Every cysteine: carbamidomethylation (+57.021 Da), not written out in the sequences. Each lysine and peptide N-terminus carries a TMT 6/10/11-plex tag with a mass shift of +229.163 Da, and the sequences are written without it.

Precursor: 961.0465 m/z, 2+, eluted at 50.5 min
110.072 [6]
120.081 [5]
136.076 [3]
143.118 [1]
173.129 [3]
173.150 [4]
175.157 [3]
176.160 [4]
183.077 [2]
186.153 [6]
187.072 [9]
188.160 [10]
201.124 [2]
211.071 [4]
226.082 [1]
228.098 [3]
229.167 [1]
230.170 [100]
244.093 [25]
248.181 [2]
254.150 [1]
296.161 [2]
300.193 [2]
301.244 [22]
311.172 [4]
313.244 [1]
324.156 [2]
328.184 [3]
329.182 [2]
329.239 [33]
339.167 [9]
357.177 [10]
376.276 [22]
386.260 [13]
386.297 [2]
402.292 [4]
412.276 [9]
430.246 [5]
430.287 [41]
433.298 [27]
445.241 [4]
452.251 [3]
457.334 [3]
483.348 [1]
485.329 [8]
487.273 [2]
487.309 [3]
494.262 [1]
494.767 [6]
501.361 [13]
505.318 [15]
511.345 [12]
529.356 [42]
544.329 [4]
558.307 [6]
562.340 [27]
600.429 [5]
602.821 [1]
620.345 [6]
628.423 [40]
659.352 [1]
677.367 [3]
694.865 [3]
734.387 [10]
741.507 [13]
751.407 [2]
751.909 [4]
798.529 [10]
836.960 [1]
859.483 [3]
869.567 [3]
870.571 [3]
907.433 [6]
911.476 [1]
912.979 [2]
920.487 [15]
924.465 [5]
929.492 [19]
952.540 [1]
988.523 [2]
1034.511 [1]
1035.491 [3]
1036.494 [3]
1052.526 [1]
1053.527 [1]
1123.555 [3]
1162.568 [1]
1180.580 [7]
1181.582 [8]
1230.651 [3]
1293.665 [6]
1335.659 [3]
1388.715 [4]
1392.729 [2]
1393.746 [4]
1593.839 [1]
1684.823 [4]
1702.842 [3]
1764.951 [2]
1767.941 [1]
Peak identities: 173.13 is internal TV-CO, 187.07 is internal EG, 201.12 is internal TV, 230.17 is intact tag, 300.19 is internal TVV, 301.24 is a1, 329.24 is b1, 376.28 is y1, 402.29 is a2, 412.28 is b2-H2O, 430.29 is b2, 433.30 is y2, 501.36 is a3, 511.35 is b3-H2O, 529.36 is b3, 544.33 is y3-H2O, 562.34 is y3, 600.43 is a4, 628.42 is b4, 659.35 is y4-H2O, 677.37 is y4, 734.39 is y5, 741.51 is b5, 798.53 is b6, 869.57 is b7, 870.57 is b7 isotope, 907.43 is y6-NH3, 924.47 is y6, 1034.51 is y7-H2O, 1035.49 is y7-NH3, 1036.49 is y7-NH3 isotope, 1052.53 is y7, 1053.53 is y7 isotope, 1123.56 is y8, 1162.57 is y9-H2O, 1180.58 is y9, 1181.58 is y9 isotope, 1293.67 is y10, 1392.73 is y11
Shortlist:
- VTVVLGAQW[Trp->Kynurenin]GDEGK - probable, 90%
Theoretical neutral mass: 1920.0722 Da
Error: +3.2 ppm
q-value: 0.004

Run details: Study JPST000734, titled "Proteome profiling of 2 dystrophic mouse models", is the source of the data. Source organism: Mus musculus. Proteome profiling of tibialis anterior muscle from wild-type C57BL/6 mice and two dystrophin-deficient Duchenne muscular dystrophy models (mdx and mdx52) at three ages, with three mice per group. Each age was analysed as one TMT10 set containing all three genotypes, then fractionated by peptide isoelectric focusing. The sample: strain: C57BL/6 background; material: tibialis anterior muscle; health: mixed: healthy and Duchenne muscular dystrophy models; time: 80 weeks of age; multiplexed genotypes: wild type, mdx, mdx52 (3 mice each); fraction: IEF fraction 46. The digest was prepared with trypsin. Note that the data were acquired on Q Exactive with HCD fragmentation.